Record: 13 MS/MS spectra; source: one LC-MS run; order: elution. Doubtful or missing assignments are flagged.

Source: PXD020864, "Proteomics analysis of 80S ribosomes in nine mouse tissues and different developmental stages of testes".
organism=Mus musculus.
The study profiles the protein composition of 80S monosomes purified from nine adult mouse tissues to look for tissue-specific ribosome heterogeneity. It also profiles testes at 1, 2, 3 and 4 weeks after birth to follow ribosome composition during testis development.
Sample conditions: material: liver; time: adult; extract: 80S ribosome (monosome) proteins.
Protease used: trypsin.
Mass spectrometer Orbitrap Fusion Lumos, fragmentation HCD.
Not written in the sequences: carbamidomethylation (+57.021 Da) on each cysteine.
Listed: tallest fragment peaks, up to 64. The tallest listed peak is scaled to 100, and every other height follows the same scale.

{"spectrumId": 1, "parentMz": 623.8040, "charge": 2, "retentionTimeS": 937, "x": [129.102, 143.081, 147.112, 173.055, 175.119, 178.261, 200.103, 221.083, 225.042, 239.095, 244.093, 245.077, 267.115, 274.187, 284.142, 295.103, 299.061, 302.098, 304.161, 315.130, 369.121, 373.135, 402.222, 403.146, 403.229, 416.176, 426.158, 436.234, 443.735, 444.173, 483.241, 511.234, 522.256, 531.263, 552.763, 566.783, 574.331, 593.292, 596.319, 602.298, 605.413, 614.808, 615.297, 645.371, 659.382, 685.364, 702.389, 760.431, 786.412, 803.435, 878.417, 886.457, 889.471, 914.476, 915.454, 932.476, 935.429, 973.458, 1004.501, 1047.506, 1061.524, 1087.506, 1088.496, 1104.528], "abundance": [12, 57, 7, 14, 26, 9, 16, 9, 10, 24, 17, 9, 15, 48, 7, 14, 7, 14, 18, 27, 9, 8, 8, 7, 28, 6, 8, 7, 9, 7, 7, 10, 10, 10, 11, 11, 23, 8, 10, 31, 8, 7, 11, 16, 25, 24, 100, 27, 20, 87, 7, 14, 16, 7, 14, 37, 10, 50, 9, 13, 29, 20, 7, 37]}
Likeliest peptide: AAGDETGAK[+43.0058]VER, probability 0.90
Molecular formula: C49H83N17O21 | Monoisotopic mass: 1245.5949 Da | Precursor mass error: -1.2 ppm | Bond coverage: 10 of 11 | Order not fixed by the main ion series: none
Fragment matches:
m/z 175.119: y1
m/z 304.161: y2
m/z 403.229: y3
m/z 574.331: y4
m/z 645.371: y5
m/z 702.389: y6
m/z 803.435: y7
m/z 402.222: y7^2
m/z 932.476: y8
m/z 1047.506: y9
m/z 1104.528: y10
m/z 552.763: y10^2
m/z 143.081: b2
m/z 200.103: b3
m/z 315.130: b4
m/z 444.173: b5
m/z 685.364: y6-NH3
m/z 786.412: y7-NH3
m/z 914.476: y8-H2O
m/z 915.454: y8-NH3
m/z 1087.506: y10-NH3
m/z 426.158: b5-H2O
m/z 416.176: a5
m/z 615.297: precursor-NH3^2
m/z 173.055: int. GD
m/z 244.093: int. AGD
m/z 245.077: int. DE
m/z 302.098: int. GDE
m/z 373.135: int. AGDE
m/z 403.146: int. GDET

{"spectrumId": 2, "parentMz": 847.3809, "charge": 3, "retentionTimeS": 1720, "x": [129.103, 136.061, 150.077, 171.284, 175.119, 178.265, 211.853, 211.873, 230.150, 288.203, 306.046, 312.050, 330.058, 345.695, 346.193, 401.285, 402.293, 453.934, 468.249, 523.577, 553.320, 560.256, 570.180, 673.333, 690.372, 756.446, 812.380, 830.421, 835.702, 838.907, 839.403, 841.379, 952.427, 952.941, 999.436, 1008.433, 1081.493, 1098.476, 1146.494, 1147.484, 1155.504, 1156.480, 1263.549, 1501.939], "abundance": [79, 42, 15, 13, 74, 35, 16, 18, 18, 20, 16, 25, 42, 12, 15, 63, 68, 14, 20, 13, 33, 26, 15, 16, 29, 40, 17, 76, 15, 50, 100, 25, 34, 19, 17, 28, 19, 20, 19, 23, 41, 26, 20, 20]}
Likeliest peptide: TKDYQDFQHLDNDNDHHQLR selected as M+1, probability 0.90
Molecular formula: C107H155N35O38 | Monoisotopic mass: 2538.1272 Da | Bond coverage: 7 of 19 | Organism: Mus musculus | Order not fixed by the main ion series: T1-K2, D3-Q5, D6-L10, D11-D15, H17-Q18
Fragment matches:
m/z 175.119: y1
m/z 288.203: y2
m/z 553.320: y4
m/z 690.372: y5
m/z 345.695: y5^2
m/z 1263.549: y10
m/z 952.427: y15^2
m/z 1155.504: y18^2
m/z 230.150: b2
m/z 812.380: y13-H2O^2
m/z 1008.433: b8-H2O
m/z 1146.494: b9-NH3
m/z 841.379: precursor-NH3^3

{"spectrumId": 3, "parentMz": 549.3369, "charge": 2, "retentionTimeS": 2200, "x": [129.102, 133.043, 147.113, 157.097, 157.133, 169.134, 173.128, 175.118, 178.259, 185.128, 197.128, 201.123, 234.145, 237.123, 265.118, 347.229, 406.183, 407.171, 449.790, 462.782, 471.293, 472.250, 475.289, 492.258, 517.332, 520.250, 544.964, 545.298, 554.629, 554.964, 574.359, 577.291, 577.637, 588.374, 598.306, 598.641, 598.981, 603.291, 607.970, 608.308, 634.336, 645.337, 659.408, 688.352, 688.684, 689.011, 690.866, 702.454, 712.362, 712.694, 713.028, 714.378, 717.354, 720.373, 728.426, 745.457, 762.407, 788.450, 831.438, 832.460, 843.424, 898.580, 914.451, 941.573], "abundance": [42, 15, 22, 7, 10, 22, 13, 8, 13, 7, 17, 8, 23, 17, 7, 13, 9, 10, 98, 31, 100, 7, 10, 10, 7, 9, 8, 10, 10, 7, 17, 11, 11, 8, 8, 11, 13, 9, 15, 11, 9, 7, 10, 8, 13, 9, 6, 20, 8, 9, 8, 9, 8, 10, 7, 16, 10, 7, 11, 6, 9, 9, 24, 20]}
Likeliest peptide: GVPVK[+43.0058]VTNIK, probability 0.90
Molecular formula: C49H88N14O14 | Monoisotopic mass: 1096.6604 Da | Precursor mass error: -1.1 ppm | Bond coverage: 5 of 9 | Organism: Mus musculus | Order not fixed by the main ion series: G1-V2, P3-V4, T7-I9
Fragment matches:
m/z 147.113: y1
m/z 475.289: y4
m/z 574.359: y5
m/z 745.457: y6
m/z 941.573: y8
m/z 471.293: y8^2
m/z 157.097: b2
m/z 728.426: y6-NH3
m/z 462.782: y8-NH3^2
m/z 129.102: a2

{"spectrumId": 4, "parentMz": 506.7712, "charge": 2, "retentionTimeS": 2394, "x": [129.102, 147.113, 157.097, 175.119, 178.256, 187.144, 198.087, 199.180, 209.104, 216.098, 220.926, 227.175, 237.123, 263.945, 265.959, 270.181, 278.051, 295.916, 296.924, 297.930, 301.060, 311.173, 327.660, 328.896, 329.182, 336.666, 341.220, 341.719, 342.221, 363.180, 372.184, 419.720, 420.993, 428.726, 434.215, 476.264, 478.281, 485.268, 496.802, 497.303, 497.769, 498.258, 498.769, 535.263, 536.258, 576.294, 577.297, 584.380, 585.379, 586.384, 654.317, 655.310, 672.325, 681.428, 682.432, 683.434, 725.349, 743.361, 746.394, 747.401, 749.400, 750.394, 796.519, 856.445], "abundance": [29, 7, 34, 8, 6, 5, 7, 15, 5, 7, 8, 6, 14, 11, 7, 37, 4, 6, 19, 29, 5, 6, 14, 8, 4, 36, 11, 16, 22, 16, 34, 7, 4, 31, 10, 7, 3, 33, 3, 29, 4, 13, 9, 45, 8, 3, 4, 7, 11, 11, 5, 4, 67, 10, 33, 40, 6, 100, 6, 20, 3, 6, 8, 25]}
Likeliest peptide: [+43.0058]-IIAHTQMR, probability 0.85; or another sequence or form, probability 0.15
Molecular formula: C42H73N15O12S | Monoisotopic mass: 1011.5284 Da | Precursor mass error: -0.5 ppm | Bond coverage: 6 of 7 | Organism: Mus musculus | Order not fixed by the main ion series: Q6-M7
Fragment matches:
m/z 175.119: y1
m/z 434.215: y3
m/z 535.263: y4
m/z 672.325: y5
m/z 336.666: y5^2
m/z 743.361: y6
m/z 372.184: y6^2
m/z 856.445: y7
m/z 428.726: y7^2
m/z 157.097: b1
m/z 270.181: b2
m/z 341.220: b3
m/z 478.281: b4
m/z 654.317: y5-H2O
m/z 327.660: y5-H2O^2
m/z 725.349: y6-H2O
m/z 363.180: y6-H2O^2
m/z 129.102: a1
m/z 497.769: precursor-H2O^2
m/z 498.258: precursor-NH3^2
m/z 209.104: int. AH

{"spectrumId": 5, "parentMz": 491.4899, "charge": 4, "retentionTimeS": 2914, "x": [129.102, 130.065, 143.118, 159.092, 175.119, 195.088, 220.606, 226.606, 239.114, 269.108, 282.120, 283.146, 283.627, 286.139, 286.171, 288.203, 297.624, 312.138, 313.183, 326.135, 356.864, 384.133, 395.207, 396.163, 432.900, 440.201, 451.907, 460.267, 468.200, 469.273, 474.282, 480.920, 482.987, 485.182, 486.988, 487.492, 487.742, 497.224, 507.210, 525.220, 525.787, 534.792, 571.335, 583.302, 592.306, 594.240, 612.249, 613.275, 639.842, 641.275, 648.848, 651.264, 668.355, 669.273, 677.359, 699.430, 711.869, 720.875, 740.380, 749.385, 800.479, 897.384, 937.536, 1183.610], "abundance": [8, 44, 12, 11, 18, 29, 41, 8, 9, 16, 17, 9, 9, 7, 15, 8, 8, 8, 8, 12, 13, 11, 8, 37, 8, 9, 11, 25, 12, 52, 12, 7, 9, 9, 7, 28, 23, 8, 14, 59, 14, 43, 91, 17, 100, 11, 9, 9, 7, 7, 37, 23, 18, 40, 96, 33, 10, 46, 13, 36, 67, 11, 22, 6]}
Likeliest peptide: not identified

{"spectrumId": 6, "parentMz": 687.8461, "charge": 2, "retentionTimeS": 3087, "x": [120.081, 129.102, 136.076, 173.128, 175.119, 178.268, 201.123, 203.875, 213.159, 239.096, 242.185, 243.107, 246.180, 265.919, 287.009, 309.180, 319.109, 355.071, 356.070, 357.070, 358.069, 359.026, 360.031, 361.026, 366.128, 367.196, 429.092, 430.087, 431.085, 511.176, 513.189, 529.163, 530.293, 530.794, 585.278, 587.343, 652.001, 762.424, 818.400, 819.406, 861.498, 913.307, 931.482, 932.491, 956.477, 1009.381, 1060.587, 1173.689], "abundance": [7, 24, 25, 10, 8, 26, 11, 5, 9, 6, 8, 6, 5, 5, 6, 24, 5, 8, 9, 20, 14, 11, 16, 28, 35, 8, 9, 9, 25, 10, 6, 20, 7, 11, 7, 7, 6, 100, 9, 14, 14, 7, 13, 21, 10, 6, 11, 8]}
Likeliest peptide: SDYFVPFSAGKR selected as M+1, probability 0.70; or another sequence or form, probability 0.30
Fragment matches:
m/z 175.119: y1
m/z 762.424: y7
m/z 861.498: y8
m/z 366.128: b3
m/z 513.189: b4
m/z 120.081: immonium F
m/z 136.076: immonium Y

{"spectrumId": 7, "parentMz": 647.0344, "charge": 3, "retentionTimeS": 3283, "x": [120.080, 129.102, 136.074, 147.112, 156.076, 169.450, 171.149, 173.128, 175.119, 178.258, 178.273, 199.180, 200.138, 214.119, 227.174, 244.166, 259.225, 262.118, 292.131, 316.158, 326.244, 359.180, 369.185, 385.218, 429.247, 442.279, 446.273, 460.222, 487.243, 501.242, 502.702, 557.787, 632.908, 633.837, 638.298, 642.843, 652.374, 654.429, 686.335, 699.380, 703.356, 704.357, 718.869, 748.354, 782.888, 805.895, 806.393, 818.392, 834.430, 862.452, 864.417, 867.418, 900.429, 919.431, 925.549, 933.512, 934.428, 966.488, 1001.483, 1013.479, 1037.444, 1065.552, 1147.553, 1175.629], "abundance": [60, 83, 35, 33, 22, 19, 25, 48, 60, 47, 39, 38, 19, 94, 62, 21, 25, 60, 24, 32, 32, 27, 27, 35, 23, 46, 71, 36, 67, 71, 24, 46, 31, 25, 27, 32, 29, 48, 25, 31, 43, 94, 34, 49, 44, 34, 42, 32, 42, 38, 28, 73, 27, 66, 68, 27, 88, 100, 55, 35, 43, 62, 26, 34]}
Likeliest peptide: RIDLHKGDYSVLVPGLR selected as M+1, probability 0.85; or another sequence or form, probability 0.15
Molecular formula: C87H144N26O24 | Monoisotopic mass: 1937.0847 Da | Bond coverage: 7 of 16 | Organism: Mus musculus | Order not fixed by the main ion series: R1-D3, L4-H5, G7-V11, P14-L16
Fragment matches:
m/z 175.119: y1
m/z 442.279: y4
m/z 654.429: y6
m/z 1175.629: y11
m/z 652.374: y12^2
m/z 385.218: b3
m/z 642.843: b11^2
m/z 699.380: b12^2
m/z 633.837: b11-H2O^2
m/z 136.074: immonium Y

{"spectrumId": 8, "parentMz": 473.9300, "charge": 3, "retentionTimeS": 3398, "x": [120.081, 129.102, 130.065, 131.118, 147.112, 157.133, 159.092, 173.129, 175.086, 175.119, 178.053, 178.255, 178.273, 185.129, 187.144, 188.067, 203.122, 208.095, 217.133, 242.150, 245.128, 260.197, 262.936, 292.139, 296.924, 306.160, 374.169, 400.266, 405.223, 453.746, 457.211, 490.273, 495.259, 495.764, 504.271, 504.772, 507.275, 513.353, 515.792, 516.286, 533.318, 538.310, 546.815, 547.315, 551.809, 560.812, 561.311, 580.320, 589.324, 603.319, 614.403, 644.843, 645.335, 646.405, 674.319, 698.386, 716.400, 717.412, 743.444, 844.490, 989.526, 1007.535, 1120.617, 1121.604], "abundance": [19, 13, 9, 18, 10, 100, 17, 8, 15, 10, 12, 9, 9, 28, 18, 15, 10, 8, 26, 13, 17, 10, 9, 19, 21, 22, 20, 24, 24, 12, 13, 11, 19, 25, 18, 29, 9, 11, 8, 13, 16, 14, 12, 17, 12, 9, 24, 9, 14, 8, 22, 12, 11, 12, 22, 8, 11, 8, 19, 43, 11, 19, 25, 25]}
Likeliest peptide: LQFWTETLPRK selected as M+1, probability 0.99
Molecular formula: C67H103N17O17 | Monoisotopic mass: 1417.7718 Da | Bond coverage: 8 of 10 | Order not fixed by the main ion series: L1-Q2, P9-R10
Fragment matches:
m/z 147.112: y1
m/z 400.266: y3
m/z 513.353: y4
m/z 614.403: y5
m/z 743.444: y6
m/z 844.490: y7
m/z 515.792: y8^2
m/z 589.324: y9^2
m/z 242.150: b2
m/z 129.102: y1-H2O
m/z 507.275: y8-NH3^2
m/z 580.320: y9-H2O^2
m/z 644.843: y10-NH3^2
m/z 120.081: immonium F
m/z 159.092: immonium W

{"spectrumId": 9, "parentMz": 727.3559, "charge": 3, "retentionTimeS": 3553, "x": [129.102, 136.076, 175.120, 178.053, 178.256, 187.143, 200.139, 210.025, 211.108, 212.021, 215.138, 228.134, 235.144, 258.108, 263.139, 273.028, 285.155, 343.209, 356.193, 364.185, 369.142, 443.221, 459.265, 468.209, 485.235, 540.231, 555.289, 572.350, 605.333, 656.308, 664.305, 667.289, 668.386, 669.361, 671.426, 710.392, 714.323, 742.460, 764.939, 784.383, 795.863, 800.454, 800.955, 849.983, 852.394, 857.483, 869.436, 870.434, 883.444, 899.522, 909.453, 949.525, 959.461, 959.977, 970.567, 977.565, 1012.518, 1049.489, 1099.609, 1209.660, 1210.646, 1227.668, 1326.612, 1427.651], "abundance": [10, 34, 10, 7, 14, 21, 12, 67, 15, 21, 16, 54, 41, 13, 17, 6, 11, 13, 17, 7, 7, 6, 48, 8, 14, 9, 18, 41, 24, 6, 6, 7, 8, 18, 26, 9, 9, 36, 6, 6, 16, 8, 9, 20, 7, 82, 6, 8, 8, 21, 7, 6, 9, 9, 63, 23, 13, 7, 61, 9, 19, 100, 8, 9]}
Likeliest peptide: YVTLIYTNYEN[-17.0265]GKNDYVK, probability 0.15; or YVTLIYTNYENGKN[-17.0265]DYVK, probability 0.15; or YVTLIYTN[-17.0265]YENGKNDYVK, probability 0.05; or another sequence or form, probability 0.65
The peaks do not settle the modification site.
Fragment matches (first sequence):
m/z 1049.489: y9
m/z 1326.612: y11
m/z 1427.651: y12
m/z 714.323: y12^2
m/z 795.863: y13^2
m/z 852.394: y14^2
m/z 959.461: y16^2
m/z 263.139: b2
m/z 364.185: b3
m/z 129.102: y1-H2O
m/z 459.265: b4-H2O
m/z 572.350: b5-H2O
m/z 235.144: a2
m/z 136.076: immonium Y

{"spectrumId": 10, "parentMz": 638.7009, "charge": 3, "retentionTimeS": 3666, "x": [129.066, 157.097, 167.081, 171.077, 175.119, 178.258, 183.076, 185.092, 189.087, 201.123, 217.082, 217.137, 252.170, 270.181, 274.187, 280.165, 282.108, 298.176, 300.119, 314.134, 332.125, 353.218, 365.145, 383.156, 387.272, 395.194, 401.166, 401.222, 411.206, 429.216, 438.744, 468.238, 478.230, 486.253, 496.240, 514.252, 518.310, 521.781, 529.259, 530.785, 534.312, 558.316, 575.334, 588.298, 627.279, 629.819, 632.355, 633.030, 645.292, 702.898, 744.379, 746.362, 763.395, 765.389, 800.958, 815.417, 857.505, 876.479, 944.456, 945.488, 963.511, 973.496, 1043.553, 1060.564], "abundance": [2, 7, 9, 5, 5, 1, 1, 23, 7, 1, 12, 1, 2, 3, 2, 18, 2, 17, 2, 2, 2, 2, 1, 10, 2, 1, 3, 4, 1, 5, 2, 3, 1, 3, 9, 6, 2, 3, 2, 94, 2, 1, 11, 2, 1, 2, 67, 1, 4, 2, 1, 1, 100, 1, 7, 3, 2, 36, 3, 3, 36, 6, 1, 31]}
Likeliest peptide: QALPVQWLHRPLLEGR selected as M+1, probability 0.45; or another sequence or form, probability 0.55
Fragment matches:
m/z 175.119: y1
m/z 702.898: y11^2
m/z 800.958: y13^2
m/z 857.505: y14^2
m/z 183.076: b2-NH3
m/z 632.355: precursor-H2O^3

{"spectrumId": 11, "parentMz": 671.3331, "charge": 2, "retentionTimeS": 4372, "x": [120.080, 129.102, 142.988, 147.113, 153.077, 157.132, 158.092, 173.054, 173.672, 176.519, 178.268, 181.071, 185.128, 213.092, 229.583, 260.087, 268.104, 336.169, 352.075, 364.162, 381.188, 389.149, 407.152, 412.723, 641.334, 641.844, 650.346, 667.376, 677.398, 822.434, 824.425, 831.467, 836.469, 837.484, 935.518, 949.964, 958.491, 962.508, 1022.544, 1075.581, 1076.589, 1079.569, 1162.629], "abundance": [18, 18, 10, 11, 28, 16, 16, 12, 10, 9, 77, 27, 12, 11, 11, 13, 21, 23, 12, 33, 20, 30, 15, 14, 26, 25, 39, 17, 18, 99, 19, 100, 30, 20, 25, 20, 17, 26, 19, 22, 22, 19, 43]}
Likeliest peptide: [+43.0058]-ESFLPFSMGKR, probability 0.30; or another sequence or form, probability 0.70
Fragment matches:
m/z 822.434: y7
m/z 935.518: y8
m/z 173.054: b1
m/z 260.087: b2
m/z 407.152: b3
m/z 158.092: y1-NH3
m/z 389.149: b3-H2O
m/z 120.080: immonium F

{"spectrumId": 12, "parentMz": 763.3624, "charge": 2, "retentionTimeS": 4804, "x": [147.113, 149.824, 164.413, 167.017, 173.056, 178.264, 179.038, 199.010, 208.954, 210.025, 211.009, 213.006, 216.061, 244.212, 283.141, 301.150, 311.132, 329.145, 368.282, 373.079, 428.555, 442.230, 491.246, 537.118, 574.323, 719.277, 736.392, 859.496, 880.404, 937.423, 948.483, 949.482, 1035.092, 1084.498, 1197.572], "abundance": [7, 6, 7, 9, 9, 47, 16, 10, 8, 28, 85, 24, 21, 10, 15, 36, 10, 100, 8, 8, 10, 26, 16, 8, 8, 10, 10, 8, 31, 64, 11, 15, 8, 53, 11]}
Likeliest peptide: [+43.0058]-DGLLFGPYESQEK, probability 0.70; or another sequence or form, probability 0.30
Fragment matches:
m/z 147.113: y1
m/z 491.246: y4
m/z 880.404: y7
m/z 937.423: y8
m/z 1084.498: y9
m/z 1197.572: y10
m/z 216.061: b2
m/z 329.145: b3
m/z 442.230: b4
m/z 311.132: b3-H2O
m/z 301.150: a3

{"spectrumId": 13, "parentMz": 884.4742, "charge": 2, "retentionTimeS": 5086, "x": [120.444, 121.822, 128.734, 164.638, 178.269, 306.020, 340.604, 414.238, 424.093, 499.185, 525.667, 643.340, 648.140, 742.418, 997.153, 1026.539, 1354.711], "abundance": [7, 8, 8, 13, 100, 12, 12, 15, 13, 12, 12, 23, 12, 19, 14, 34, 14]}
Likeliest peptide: [+43.0058]-ASVITQVFHVPLEER, probability 0.35; or another sequence or form, probability 0.65
Fragment matches:
m/z 1354.711: y11
m/z 414.238: b4
m/z 643.340: b6
m/z 742.418: b7
m/z 1026.539: b9